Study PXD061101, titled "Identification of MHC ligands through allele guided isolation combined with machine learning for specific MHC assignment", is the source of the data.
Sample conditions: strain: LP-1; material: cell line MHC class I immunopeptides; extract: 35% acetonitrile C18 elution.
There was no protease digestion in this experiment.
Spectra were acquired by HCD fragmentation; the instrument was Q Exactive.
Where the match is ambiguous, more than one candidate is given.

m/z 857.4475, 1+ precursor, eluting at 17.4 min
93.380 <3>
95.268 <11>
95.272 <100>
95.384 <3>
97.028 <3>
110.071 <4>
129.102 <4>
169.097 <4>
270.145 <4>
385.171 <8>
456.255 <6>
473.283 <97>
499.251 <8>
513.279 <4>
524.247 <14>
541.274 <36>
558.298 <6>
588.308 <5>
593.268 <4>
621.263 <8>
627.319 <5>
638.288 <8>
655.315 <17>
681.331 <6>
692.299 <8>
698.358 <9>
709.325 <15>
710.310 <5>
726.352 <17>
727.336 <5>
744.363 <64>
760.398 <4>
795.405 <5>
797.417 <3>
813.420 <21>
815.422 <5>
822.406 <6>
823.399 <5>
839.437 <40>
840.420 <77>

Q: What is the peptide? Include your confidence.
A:
* PATDRNAL	0.99

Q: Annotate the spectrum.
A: {"169.10": "b2", "270.15": "b3", "385.17": "b4", "456.26": "y4-17", "473.28": "y4", "513.28": "a5", "524.25": "b5-17", "541.27": "b5", "588.31": "y5", "627.32": "a6", "638.29": "b6-17", "655.32": "b6", "698.36": "a7", "709.33": "b7-17", "726.35": "b7", "760.40": "y7", "839.44": "prec-18", "840.42": "prec-17"}

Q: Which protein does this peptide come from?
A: Eukaryotic translation initiation factor 3 subunit E (EIF3E, P60228), residues 159 to 166.